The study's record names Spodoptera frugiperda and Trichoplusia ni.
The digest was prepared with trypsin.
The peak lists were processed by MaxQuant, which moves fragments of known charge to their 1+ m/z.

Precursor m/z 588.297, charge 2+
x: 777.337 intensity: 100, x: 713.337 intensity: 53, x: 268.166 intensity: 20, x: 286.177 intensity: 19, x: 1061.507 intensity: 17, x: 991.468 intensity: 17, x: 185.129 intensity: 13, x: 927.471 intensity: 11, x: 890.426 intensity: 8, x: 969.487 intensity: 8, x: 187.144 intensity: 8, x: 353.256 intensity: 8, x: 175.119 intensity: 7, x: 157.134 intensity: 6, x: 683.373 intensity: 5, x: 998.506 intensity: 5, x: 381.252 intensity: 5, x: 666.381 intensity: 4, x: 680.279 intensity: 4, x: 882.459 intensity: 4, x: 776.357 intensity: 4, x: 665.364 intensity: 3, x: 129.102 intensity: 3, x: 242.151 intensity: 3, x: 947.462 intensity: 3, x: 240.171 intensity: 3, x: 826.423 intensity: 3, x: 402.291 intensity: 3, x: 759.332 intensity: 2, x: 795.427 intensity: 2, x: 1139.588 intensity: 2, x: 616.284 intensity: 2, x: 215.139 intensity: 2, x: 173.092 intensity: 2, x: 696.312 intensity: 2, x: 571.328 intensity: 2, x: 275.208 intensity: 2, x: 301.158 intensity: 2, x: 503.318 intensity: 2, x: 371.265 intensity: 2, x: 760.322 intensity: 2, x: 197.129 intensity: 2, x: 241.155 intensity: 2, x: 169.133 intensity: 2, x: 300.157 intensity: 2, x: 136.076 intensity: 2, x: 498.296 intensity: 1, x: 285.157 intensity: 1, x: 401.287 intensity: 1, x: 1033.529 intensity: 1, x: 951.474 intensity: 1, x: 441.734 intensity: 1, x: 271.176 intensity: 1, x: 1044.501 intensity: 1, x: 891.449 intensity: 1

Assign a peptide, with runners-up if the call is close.
IATLPGM[Oxidation]WDR (0.99)

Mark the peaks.
157.134 a2; 173.092 internal AT; 175.119 y1; 185.129 b2; 187.144 internal TL-CO; 197.129 internal TL-H2O; 215.139 internal TL; 268.166 b3-H2O; 286.177 b3; 381.252 b4-H2O; 616.284 y5-CH4SO; 680.279 y5; 713.337 y6-CH4SO; 759.332 y6-H2O; 777.337 y6; 826.423 y7-CH4SO; 890.426 y7; 927.471 y8-CH4SO; 991.468 y8; 998.506 y9-CH4SO; 1044.501 y9-H2O

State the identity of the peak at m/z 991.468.
m/z: 991.468 | Ion: y8 | Description: the last 8 residues (TLPGMWDR), charge 1+

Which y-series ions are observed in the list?
y1, y5, y6, y7 and y8.

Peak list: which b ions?
b2 and b3.

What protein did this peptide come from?
Kynurenine--oxoglutarate transaminase 3 isoform X1 (LOC113494548, A0A7E5VKD2, Trichoplusia ni), residues 271 to 280.